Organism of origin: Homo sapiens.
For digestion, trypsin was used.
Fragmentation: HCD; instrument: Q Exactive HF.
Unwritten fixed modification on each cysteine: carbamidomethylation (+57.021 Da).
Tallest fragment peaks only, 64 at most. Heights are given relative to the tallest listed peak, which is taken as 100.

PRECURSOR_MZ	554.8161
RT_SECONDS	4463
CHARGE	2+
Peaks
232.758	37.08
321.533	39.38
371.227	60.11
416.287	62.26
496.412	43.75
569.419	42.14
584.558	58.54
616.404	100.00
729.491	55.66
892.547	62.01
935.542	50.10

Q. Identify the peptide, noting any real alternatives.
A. DTYLK(lac)GLVK
Confidence: 90%

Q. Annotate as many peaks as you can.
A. 416.287 is y4 | 616.404 is y5 | 729.491 is y6 | 892.547 is y7 | 371.227 is internal LK(lac)G

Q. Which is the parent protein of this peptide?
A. Extended synaptotagmin-2 (ESYT2, A0FGR8), residues 401 to 409.

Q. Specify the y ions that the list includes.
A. y4, y5, y6 and y7.